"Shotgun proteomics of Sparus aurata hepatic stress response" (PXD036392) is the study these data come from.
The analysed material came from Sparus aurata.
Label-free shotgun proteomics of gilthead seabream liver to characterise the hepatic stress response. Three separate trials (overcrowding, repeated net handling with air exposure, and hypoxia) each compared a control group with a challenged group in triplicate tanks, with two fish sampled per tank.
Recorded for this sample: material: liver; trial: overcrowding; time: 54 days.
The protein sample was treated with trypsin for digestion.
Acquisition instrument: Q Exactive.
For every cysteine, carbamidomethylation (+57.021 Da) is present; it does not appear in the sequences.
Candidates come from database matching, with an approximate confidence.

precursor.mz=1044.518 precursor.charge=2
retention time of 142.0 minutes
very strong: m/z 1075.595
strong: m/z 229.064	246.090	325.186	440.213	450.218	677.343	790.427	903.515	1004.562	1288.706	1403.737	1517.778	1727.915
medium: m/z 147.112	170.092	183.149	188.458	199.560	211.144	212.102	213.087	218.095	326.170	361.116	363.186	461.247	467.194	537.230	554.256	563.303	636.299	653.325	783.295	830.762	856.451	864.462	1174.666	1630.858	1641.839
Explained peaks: y1 at 147.112 | y3 at 363.186 | y4 at 450.218 | y5 at 563.303 | y6 at 677.343 | y7 at 790.427 | y8 at 903.515 | y9 at 1004.562 | y10 at 1075.595 | y11 at 1174.666 | y12 at 1288.706 | y13 at 1403.737 | y14 at 1517.778 | y15 at 1630.858 | y16 at 1727.915 | y16++ at 864.462 | b2 at 246.090 | b3 at 361.116 | b2-NH3 at 229.064 | b7-NH3 at 783.295 | a2 at 218.095 | int. PL-CO at 183.149 | int. PL at 211.144 | int. DP at 213.087 | int. PLN at 325.186 | int. DPL at 326.170 | int. DPLN at 440.213 | int. PLNDN at 554.256 | int. PLNDNV at 653.325
Peptide call: NMDPLNDNVATLLNLSTDK
Match confidence: almost certain
PTMs: none
Elemental formula: C87H146N24O33S
Calculated mass: 2087.0205 Da
Cleavages seen: 16 of 18
Protein: Myosin-9 (MYH9, A0A671YF00)
Protein positions: 584-602
Observed mass: 2087.021 Da
Order not shown by the fragments: N1-M2, T17-D18